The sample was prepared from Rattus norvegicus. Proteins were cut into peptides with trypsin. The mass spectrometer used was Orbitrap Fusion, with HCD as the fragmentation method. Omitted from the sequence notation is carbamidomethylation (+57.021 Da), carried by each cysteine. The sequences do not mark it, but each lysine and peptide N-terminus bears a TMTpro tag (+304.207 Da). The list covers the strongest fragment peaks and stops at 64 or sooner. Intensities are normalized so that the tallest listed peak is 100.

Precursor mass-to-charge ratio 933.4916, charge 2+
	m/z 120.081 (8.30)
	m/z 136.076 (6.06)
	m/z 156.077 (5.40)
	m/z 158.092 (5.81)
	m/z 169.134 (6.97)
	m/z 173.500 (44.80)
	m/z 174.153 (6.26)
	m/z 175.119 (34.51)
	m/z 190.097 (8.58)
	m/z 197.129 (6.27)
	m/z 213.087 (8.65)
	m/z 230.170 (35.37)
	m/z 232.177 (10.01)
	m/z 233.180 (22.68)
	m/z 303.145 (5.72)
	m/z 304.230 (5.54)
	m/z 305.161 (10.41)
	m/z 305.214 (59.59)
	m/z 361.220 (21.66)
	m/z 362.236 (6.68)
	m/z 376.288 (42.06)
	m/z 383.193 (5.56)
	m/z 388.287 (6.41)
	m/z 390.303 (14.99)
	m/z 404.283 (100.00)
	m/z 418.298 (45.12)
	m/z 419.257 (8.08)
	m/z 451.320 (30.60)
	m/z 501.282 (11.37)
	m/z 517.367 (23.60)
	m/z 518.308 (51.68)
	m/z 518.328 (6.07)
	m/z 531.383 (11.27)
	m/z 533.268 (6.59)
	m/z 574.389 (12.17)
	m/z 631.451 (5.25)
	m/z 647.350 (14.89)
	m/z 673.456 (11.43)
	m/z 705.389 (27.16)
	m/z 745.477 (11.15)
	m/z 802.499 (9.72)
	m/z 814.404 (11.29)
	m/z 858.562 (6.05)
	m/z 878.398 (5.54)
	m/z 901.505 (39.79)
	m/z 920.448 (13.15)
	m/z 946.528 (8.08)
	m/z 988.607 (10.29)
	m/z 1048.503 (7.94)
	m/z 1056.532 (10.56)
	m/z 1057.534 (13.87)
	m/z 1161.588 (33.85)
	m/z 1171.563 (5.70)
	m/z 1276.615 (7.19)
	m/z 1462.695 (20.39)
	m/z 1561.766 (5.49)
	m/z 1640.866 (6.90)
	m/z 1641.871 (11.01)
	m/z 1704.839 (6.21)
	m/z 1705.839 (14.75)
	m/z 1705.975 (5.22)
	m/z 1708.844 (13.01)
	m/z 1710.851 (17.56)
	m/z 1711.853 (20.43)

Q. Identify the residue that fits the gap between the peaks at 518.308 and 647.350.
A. The spacing of 129.042 matches glutamate (E), whose residue mass is 129.043.

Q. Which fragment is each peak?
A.
F immonium: 120.081
y1-NH3: 158.092
y1: 175.119
y2-NH3: 305.161
intact tag: 305.214
a1: 376.288
b1: 404.283
y4-NH3: 501.282
y4: 518.308
y5: 647.350
b3: 705.389
y8: 920.448
b5: 946.528
y9: 1048.503
y10: 1161.588
y11: 1276.615
y12: 1462.695

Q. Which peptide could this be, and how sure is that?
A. VWDLQGSEEPVFR [near certain, 99%]

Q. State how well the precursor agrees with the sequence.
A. The calculated m/z is 933.4895, so the error is +2.3 ppm.

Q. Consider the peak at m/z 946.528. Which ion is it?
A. For m/z 946.528, the assignment is b5: the first 5 residues (VWDLQ), charge 1+.